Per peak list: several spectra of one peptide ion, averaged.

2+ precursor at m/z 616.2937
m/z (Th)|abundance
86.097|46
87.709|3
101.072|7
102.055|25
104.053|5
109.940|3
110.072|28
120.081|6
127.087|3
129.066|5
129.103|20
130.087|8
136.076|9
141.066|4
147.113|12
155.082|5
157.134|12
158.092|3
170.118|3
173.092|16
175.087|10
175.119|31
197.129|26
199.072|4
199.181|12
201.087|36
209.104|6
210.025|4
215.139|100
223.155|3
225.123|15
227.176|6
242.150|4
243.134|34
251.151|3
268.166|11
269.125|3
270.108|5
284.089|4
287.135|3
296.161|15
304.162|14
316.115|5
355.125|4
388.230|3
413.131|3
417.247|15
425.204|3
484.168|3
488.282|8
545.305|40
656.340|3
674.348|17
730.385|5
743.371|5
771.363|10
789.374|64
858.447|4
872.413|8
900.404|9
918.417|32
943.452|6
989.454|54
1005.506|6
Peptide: ELAES[Formyl]EGAIER (confident)
Modifications: formylation on S5 | Formula: C50H82N14O22 | Share of listed intensity explained: 70% | Bond coverage: 9 of 10 | Order not shown by the fragments: E1-L2
Identified fragments: a2 = 215.139, y7 = 789.374, y9 = 989.454, imm. L/I = 86.097, y5 = 545.305, internal AE = 201.087, b2 = 243.134, y8 = 918.417, y1 = 175.119, a1 = 102.055, y6 = 674.348, internal AE-CO = 173.092, b2-H2O = 225.123, y3 = 417.247, b3-H2O = 296.161, y2 = 304.162, y7-H2O = 771.363, y8-H2O = 900.404, y4 = 488.282, internal GA-CO = 101.072, internal AES[Formyl] = 316.115, internal GA = 129.066, internal GAI = 242.150, y2-NH3 = 287.135, b4-H2O = 425.204, y6-H2O = 656.340, y1-NH3 = 158.092

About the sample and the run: Derived from Escherichia coli. Tandem mass spectra were obtained by HCD.